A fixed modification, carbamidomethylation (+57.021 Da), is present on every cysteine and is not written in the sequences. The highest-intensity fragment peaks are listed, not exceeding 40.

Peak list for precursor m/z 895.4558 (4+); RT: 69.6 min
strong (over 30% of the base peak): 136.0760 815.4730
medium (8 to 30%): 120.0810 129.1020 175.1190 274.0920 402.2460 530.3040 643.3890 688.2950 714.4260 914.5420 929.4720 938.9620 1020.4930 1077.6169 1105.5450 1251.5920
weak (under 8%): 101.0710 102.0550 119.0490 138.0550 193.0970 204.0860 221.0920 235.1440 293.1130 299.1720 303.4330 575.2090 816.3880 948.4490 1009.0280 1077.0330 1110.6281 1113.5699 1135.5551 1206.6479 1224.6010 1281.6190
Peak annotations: 136.0760 is imm(Y); 815.4730 is y7; 929.4720 is b9; 714.4260 is y6; 643.3890 is y5; 530.3040 is y4; 914.5420 is y8; 120.0810 is imm(F); 938.9620 is b17++; 175.1190 is y1; 402.2460 is y3; 1251.5920 is b22++; 1020.4930 is b18++; 1105.5450 is b20++; 688.2950 is b7; 102.0550 is imm(E); 293.1130 is internal YE; 1206.6479 is y10; 193.0970 is internal GY-CO; 816.3880 is b8; 1077.0330 is b19++; 1135.5551 is b30+++; 221.0920 is internal GY; 575.2090 is b6; 101.0710 is imm(Q)
Interpretation: DSAD[Dehydrated]GFLKIPSKMDFELYLGYEYVTALQNLR
How sure: very low, 30%
Other candidates: D[Dehydrated]SADGFLKIPSKMDFELYLGYEYVTALQNLR (very low, 30%); DS[Dehydrated]ADGFLKIPSKMDFELYLGYEYVTALQNLR (very low, 20%)
Too few site-determining ions to place the modification firmly.
Organism: Bos taurus
Neutral mass: 3577.794 Da

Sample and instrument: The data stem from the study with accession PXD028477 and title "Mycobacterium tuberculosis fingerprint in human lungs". The study covers Homo sapiens and Mycobacterium tuberculosis H37Rv. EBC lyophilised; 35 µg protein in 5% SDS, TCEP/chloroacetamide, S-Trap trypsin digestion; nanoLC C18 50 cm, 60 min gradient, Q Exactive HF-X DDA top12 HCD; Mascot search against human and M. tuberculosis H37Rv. The sample: material: exhaled breath condensate; extract: total protein, trypsin digest. Proteins were subjected to digestion with trypsin. Note that the instrument was Q Exactive HF-X.